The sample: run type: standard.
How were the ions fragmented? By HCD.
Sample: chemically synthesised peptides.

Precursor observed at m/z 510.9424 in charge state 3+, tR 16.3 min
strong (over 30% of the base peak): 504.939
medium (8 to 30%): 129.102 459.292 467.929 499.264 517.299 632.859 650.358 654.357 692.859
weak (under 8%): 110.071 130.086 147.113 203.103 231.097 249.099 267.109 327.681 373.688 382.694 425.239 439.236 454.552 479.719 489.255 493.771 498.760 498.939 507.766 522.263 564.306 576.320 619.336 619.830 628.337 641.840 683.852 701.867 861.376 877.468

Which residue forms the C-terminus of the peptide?
Lysine (K)

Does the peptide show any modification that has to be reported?
No modification to report.

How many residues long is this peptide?
12 residues long.

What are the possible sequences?
EHLRNNLHLQEK
Reliability: 99%

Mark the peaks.
| m/z | ion |
|---|---|
| 110.071 | imm H |
| 129.102 | y1-H2O |
| 130.086 | y1-NH3 |
| 147.113 | y1 |
| 249.099 | b2-H2O |
| 267.109 | b2 |
| 327.681 | y5²⁺ |
| 373.688 | b6-H2O²⁺ |
| 382.694 | b6²⁺ |
| 439.236 | b7²⁺ |
| 467.929 | y11³⁺ |
| 498.760 | b8-H2O²⁺ |
| 504.939 | precursor-H2O³⁺ |
| 507.766 | b8²⁺ |
| 517.299 | y4 |
| 564.306 | b9²⁺ |
| 576.320 | y9²⁺ |
| 619.336 | b10-H2O²⁺ |
| 619.830 | b10-NH3²⁺ |
| 628.337 | b10²⁺ |
| 632.859 | y10²⁺ |
| 654.357 | y5 |
| 683.852 | b11-H2O²⁺ |
| 692.859 | b11²⁺ |
| 877.468 | b7 |